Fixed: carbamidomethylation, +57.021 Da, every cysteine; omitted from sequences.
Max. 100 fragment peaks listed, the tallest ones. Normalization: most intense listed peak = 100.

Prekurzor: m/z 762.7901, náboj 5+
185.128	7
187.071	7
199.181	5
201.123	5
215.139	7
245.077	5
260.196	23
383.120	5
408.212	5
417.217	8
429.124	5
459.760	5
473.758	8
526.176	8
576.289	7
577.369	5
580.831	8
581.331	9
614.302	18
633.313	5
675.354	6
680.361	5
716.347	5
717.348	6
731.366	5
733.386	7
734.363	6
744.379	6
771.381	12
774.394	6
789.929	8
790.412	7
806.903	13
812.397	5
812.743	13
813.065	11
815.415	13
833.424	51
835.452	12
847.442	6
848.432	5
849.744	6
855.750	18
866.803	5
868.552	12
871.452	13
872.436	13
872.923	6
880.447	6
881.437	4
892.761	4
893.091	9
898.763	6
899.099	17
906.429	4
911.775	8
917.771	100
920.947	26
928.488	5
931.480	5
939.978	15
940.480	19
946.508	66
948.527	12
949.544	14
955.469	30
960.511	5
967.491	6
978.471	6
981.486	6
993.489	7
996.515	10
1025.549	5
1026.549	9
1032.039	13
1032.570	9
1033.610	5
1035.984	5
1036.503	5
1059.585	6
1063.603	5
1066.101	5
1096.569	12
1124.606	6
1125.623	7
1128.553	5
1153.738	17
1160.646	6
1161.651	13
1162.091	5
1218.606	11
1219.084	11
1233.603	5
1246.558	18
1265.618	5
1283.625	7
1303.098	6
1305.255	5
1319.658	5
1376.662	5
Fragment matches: 260.196 [y2], 881.437 [y7], 733.386 [y12++], 789.929 [y13++], 871.452 [y14++], 939.978 [y15++], 996.515 [y16++], 1032.039 [y17++], 1096.569 [y18++], 731.366 [y18+++], 774.394 [y19+++], 1218.606 [y20++], 812.743 [y20+++], 855.750 [y21+++], 898.763 [y22+++], 917.771 [y23+++], 955.469 [y24+++], 576.289 [b5], 675.354 [b6], 833.424 [b8], 417.217 [b8++], 946.508 [b9], 473.758 [b9++], 1059.585 [b10], 633.313 [y5-H2O], 931.480 [y15-NH3++], 744.379 [b7-H2O], 815.415 [b8-H2O], 408.212 [b8-H2O++], 928.488 [b9-H2O], 185.128 [int AL], 187.071 [int GE], 201.123 [int VT], 215.139 [int LT], 245.077 [int ED], 899.099 [y22+++ 13C], 940.480 [y15++ 13C]
Best candidate: VNHPQVSALLGEEDEEALHYLTRVEVTEFEDIK, probability 0.99
PTMs: none
Formula: C168H261N43O58
Calculated mass: 3808.8796 Da
Backbone bonds with an ion: 18 of 32
Organism: Homo sapiens
Observed mass: 3808.914 Da

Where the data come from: Organism: Homo sapiens. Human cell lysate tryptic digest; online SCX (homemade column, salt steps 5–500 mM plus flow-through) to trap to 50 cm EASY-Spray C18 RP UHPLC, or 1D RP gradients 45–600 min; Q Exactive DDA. Experimental condition: material: cell lysate tryptic digest; method: 1D RP UHPLC-MS/MS, 240 min gradient. The spectra were recorded with HCD fragmentation.